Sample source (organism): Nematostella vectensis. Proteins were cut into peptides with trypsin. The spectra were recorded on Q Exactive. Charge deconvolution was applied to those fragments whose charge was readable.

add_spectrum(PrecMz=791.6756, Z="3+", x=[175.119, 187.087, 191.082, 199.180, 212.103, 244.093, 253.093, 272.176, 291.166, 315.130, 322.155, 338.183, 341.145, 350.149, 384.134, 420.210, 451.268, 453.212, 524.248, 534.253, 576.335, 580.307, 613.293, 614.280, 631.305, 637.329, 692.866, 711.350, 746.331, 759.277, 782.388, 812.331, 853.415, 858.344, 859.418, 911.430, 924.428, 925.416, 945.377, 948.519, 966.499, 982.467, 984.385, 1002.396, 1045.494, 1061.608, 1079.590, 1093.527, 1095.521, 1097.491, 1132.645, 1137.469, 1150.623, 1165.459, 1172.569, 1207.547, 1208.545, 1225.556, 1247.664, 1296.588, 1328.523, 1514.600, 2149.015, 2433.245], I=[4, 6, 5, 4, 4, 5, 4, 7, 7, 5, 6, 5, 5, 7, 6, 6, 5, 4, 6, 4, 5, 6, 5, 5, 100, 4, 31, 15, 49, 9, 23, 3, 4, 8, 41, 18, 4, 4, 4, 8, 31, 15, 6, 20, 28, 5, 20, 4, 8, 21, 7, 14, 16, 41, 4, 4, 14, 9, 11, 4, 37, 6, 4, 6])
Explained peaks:
ion	m/z
y3 +GSK	291.166
y4 +E	420.210
y5 +N	534.253
y6 +P	631.305
y7 +D	746.331
y8 +I	859.418
y9 +W	1045.494
b3 +MDH	384.134
b6 +PDY	759.277
b7 +V	858.344
b8 +S	945.377
b9 +G	1002.396
b10 +Y	1165.459
b11 +Y	1328.523
b12 +W	1514.600
y6-H2O	613.293
y6-NH3	614.280
b9-H2O	984.385
a10	1137.469
int PN	212.103
int NE	244.093
int DH	253.093
int YW-CO	322.155
int PNE	341.145
int YW	350.149
Putative IDs:
#1 MDHPDYVSGYYWIDPNEGSK | near certain, 99%
Modified residues: none | Elemental formula: C107H145N25O35S | Calculated monoisotopic mass: 2372.0056 Da | Bond coverage: 13 of 19 | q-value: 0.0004 | Taxon: Nematostella vectensis | Precursor neutral mass: 2372.005 Da